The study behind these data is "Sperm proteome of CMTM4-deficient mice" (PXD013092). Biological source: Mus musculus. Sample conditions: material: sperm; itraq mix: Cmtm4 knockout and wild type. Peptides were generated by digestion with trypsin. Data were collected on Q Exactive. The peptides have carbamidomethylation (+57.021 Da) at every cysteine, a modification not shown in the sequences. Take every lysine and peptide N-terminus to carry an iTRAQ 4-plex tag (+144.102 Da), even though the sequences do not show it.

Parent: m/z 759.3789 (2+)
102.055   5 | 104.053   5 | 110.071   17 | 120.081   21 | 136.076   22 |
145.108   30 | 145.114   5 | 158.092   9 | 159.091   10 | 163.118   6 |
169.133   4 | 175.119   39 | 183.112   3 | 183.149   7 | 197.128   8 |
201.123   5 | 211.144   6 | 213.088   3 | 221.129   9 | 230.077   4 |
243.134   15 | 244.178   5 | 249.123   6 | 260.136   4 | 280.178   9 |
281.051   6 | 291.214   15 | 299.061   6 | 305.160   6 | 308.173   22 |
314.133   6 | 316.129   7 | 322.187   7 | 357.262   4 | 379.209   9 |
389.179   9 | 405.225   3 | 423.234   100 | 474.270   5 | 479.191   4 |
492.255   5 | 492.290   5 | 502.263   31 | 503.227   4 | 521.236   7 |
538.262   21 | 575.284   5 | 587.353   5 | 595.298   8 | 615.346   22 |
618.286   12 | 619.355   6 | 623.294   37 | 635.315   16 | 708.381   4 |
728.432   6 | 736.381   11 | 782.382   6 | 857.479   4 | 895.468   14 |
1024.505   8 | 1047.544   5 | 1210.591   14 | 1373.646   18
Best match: YWEIFPN(+0.98)TFR - 99%
Mods: deamidation on N7; Calculated mass: 1516.7473 Da; Precursor error: -2.6 ppm; Bonds covered: 9 of 9; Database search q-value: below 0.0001; From protein: Decorin (Dcn, P28654); Organism: Mus musculus; Stretches of unproven order: none
Peak labels:
102.055,imm(E)
120.081,imm(F)
136.076,imm(Y)
145.108,cleaved tag
158.092,y(1)-NH3
159.091,imm(W)
175.119,y(1)
213.088,PN(+0.98) internal
221.129,TF-CO internal
243.134,EI internal
249.123,TF internal
280.178,a(1)
305.160,y(2)-NH3
308.173,b(1)
314.133,PN(+0.98)T internal
316.129,WE internal
322.187,y(2)
405.225,y(3)-H2O
423.234,y(3)
521.236,y(4)-NH3
538.262,y(4)
595.298,a(3)
618.286,y(5)-NH3
623.294,b(3)
635.315,y(5)
708.381,a(4)
736.381,b(4)
782.382,y(6)
895.468,y(7)
1024.505,y(8)
1210.591,y(9)